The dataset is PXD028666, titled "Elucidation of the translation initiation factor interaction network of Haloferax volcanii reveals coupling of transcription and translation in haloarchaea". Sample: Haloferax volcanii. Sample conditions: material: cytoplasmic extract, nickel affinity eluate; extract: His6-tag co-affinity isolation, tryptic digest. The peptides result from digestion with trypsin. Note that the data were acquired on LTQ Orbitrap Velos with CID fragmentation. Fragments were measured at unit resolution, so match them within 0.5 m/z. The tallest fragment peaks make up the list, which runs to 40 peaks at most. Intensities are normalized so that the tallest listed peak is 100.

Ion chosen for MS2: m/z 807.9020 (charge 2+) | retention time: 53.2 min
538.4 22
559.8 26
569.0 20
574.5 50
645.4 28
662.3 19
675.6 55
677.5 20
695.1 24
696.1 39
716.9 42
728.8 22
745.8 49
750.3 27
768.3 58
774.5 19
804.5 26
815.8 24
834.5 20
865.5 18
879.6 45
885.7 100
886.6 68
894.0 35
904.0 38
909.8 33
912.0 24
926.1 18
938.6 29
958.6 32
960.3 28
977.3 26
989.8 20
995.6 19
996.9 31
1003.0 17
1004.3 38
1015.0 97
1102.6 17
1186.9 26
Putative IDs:
  VTNNGDEPLTNIEAK | 90%
Modifications: none; Elemental formula: C67H111N19O27; Theoretical neutral mass: 1613.7897 Da; Precursor error: -0.1 ppm; Intensity explained: 29%; Cleavages seen: 5 of 14
Peak identities:
574.5	y5
675.6	y6
885.7	y8
886.6	y8 M+1
1015.0	y9
1186.9	y11